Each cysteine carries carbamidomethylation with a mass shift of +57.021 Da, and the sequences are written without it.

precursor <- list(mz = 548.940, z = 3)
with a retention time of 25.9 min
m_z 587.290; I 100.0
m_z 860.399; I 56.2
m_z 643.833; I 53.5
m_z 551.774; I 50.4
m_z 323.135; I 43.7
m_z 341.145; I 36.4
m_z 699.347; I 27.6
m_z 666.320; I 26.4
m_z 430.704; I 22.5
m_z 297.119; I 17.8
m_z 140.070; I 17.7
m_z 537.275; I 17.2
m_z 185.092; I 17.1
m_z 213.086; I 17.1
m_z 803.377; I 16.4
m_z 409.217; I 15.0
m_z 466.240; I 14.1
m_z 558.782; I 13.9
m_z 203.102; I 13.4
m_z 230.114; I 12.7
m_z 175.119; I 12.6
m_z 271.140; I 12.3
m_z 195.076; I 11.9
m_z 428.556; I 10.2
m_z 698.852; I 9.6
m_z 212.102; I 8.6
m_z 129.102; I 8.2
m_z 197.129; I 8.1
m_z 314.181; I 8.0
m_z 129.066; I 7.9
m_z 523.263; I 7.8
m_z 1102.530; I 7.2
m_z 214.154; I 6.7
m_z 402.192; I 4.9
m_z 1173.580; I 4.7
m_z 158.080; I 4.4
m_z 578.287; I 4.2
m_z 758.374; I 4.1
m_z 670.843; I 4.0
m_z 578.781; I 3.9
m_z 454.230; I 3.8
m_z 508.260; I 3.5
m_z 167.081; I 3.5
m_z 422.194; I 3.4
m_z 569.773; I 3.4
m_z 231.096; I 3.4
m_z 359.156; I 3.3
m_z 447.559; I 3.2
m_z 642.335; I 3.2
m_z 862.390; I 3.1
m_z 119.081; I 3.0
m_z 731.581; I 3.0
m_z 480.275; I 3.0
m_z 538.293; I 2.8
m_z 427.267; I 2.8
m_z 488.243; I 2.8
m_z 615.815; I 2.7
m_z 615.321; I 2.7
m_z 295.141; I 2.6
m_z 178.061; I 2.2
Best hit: ETQIAK[+114.0429]GHEQSFR
Reliability: very strong
Chemical formula: C69H109N23O24
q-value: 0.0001
Measured neutral mass: 1643.798 Da
Explained peaks: 175.119 = y1 | 409.217 = y3 | 537.275 = y4 | 666.320 = y5 | 803.377 = y6 | 402.192 = y6++ | 860.399 = y7 | 430.704 = y7++ | 1102.530 = y8 | 551.774 = y8++ | 1173.580 = y9 | 587.290 = y9++ | 643.833 = y10++ | 231.096 = b2 | 359.156 = b3 | 422.194 = y7-NH3++ | 578.287 = y9-H2O++ | 578.781 = y9-NH3++ | 698.852 = y11-H2O++ | 699.347 = y11-NH3++ | 213.086 = b2-H2O | 341.145 = b3-H2O | 454.230 = b4-H2O | 203.102 = a2 | 212.102 = int TQ-H2O | 230.114 = int TQ | 314.181 = int AK[+114.0429] | 427.267 = int IAK[+114.0429] | 508.260 = int AK[+114.0429]GH

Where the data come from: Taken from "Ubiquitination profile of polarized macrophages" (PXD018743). This one is from Mus musculus. Recorded for this sample: material: macrophages; treatment: lipopolysaccharide; extract: K-ε-GG ubiquitin remnant peptide enrichment. Peptides were generated by digestion with trypsin. Which instrument and fragmentation? Q Exactive and HCD.